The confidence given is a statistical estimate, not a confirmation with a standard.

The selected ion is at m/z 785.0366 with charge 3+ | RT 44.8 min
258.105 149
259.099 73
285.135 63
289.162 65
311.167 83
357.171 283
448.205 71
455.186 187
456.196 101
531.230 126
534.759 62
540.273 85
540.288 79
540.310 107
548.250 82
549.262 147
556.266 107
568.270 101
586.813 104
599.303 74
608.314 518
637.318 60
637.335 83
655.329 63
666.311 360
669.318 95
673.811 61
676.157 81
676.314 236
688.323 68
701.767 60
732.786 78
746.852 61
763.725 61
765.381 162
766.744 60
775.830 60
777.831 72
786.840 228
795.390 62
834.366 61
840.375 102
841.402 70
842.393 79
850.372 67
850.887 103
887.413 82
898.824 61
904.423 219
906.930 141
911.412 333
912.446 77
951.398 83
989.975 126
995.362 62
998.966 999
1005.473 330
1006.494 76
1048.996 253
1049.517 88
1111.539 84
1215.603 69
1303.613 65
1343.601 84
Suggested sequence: EQVPSLGSNVAC[+57.0215]SLAYTEYHK, 0.90
Mods: carbamidomethylation on C12; Precursor mass error: -7.5 ppm; Bonds covered: 8 of 20; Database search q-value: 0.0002
Assigned peaks:
258.105 149 b2
259.099 73 int(GSN)
285.135 63 n/a
289.162 65 n/a
311.167 83 n/a
357.171 283 b3
448.205 71 n/a
455.186 187 n/a
456.196 101 n/a
531.230 126 n/a
534.759 62 n/a
540.273 85 n/a
540.288 79 n/a
540.310 107 n/a
548.250 82 n/a
549.262 147 n/a
556.266 107 y9(2+)
568.270 101 n/a
586.813 104 n/a
599.303 74 n/a
608.314 518 n/a
637.318 60 b6-17
637.335 83 n/a
655.329 63 n/a
666.311 360 y18(3+)
669.318 95 n/a
673.811 61 n/a
676.157 81 n/a
676.314 236 n/a
688.323 68 n/a
701.767 60 n/a
732.786 78 n/a
746.852 61 n/a
763.725 61 n/a
765.381 162 n/a
766.744 60 n/a
775.830 60 n/a
777.831 72 n/a
786.840 228 n/a
795.390 62 n/a
834.366 61 n/a
840.375 102 y6
841.402 70 n/a
842.393 79 n/a
850.372 67 y15(2+)
850.887 103 n/a
887.413 82 n/a
898.824 61 n/a
904.423 219 n/a
906.930 141 y16(2+)
911.412 333 y7
912.446 77 b9
951.398 83 n/a
989.975 126 n/a
995.362 62 n/a
998.966 999 y18(2+)
1005.473 330 n/a
1006.494 76 y8-18
1048.996 253 n/a
1049.517 88 n/a
1111.539 84 y9
1215.603 69 n/a
1303.613 65 n/a
1343.601 84 n/a

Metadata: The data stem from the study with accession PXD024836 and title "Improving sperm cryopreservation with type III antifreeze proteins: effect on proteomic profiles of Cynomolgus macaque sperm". Recorded for this sample: organism: Macaca fascicularis; material: sperm. The peptides come from proteins digested with trypsin. The mass spectrometer used for acquisition was timsTOF Pro.